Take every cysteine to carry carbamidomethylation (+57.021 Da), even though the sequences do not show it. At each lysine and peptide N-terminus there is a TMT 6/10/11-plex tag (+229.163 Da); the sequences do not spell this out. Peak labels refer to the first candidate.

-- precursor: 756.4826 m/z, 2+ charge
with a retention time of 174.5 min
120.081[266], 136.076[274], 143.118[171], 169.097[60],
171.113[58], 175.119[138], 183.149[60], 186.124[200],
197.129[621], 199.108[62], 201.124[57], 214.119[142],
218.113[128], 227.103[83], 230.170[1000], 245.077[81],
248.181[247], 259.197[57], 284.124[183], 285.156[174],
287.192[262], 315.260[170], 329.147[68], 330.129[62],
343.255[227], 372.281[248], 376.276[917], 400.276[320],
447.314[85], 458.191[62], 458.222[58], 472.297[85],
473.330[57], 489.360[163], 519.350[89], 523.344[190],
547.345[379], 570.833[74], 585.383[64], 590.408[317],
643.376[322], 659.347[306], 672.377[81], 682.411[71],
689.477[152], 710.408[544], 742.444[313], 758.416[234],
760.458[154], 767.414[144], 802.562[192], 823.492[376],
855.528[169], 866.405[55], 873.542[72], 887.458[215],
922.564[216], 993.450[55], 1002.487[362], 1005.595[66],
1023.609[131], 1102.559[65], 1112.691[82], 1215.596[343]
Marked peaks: 120.08 is imm(F), 136.08 is imm(Y), 230.17 is cleaved tag, 259.20 is a1, 287.19 is b1, 372.28 is a2, 376.28 is y1, 400.28 is b2, 489.36 is y2, 519.35 is a3, 547.35 is b3, 590.41 is y3, 682.41 is a4, 689.48 is y4, 710.41 is b4, 802.56 is y5, 823.49 is b5, 922.56 is b6, 1005.60 is b7-H2O, 1023.61 is b7, 1112.69 is y7
Suggested sequence: GLFYLVTIK (confidence 0.99)
Formula: C69[13C]8H124N12[15N]2O16
Error: -1.5 ppm
Matched intensity: 48%
Bonds covered: 8 of 8
Species: Homo sapiens
Residues the ladder does not order: none

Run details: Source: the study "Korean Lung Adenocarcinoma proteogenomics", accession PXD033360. Organism of origin: Homo sapiens. Conditions of this sample: material: lung tissue; clinical group: never-smoker lung adenocarcinoma without EGFR or ALK alteration; extract: tryptic peptides, high-pH reversed-phase fraction, global proteome; fraction: 14. Protease for the digest: trypsin. Acquisition: HCD on Q Exactive.